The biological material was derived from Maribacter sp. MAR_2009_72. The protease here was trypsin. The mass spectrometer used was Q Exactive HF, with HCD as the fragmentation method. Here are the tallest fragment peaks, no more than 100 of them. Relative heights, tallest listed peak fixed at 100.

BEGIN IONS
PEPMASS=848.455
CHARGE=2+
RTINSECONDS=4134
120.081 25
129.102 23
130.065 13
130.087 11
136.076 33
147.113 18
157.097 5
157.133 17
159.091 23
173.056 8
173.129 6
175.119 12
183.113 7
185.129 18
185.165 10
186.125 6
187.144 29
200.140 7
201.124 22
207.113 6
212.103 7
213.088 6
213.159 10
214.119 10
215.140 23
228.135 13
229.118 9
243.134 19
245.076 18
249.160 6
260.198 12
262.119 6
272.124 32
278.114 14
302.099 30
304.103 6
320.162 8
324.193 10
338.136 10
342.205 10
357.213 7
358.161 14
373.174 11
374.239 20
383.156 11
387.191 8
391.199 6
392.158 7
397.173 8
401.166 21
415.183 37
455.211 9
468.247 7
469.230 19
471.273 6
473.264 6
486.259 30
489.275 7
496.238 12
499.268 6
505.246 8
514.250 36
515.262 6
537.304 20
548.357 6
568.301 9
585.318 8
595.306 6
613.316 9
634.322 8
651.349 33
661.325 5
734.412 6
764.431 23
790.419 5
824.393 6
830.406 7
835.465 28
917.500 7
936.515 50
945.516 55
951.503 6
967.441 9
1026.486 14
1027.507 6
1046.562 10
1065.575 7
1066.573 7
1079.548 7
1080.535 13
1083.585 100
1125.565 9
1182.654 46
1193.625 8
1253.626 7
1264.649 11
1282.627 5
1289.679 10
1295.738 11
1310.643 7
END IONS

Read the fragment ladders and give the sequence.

The precursor ion at m/z 848.455 carries charge 2+, so its neutral mass is 1694.895 Da.

Reading the y ions from the C-terminus, with water plus a proton (19.018) as the start:
y1 147.113: +128.095 = K
y2 260.198: +113.085 = L/I
y3 374.239: +114.041 = N
y4 537.304: +163.065 = Y
y5 651.349: +114.045 = N
y6 764.431: +113.082 = L/I
y7 835.465: +71.034 = A
y8 936.515: +101.050 = T
y9 1083.585: +147.070 = F
y10 1182.654: +99.069 = V
y11 1295.738: +113.084 = L/I
Remainder from the last y ion to MH+: 400.16 = a stretch that the mass alone does not identify

b fragments, read from the N-terminus, starting with one proton (1.007):
b? 157.097: +156.090 = maybe R, or G + V; order not shown
b? 272.124: +115.027 = D
b? 401.166: +129.042 = E
b? 514.250: +113.084 = L/I
b? 613.316: +99.066 = V

Result: <gap 156.090>DELVFTALNYNLK, incomplete where a mass is shown. Any L could be I.

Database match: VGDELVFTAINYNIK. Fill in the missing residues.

Gap 156.090 -> VG (156.090)
Calculated mass 1694.888 Da; observed 1694.895 Da.

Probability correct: 99%
Fragment ions: 120.081 -> imm F; 129.102 -> a2; 130.087 -> y1-NH3; 136.076 -> imm Y; 147.113 -> y1; 157.097 -> b2; 157.133 -> AI-CO internal; 173.056 -> GD internal; 185.129 -> AI internal; 185.165 -> LV-CO internal; 200.140 -> IN-CO internal; 213.159 -> LV internal; 215.140 -> EL-CO internal; 228.135 -> IN internal; 243.134 -> EL internal; 245.076 -> DE internal; 260.198 -> y2; 272.124 -> b3; 278.114 -> NY internal; 302.099 -> GDE internal; 320.162 -> FTA internal; 324.193 -> ELV-H2O internal; 342.205 -> ELV internal; 357.213 -> y3-NH3; 358.161 -> DEL internal; 373.174 -> a4; 374.239 -> y3; 383.156 -> b4-H2O; 391.199 -> INY internal; 392.158 -> NYN internal; 401.166 -> b4; 415.183 -> GDEL internal; 486.259 -> a5; 496.238 -> b5-H2O; 514.250 -> b5; 537.304 -> y4; 595.306 -> b6-H2O; 613.316 -> b6; 634.322 -> y5-NH3; 651.349 -> y5; 764.431 -> y6; 835.465 -> y7; 936.515 -> y8; 1065.575 -> y9-H2O; 1066.573 -> y9-H2O isotope; 1083.585 -> y9; 1182.654 -> y10; 1295.738 -> y11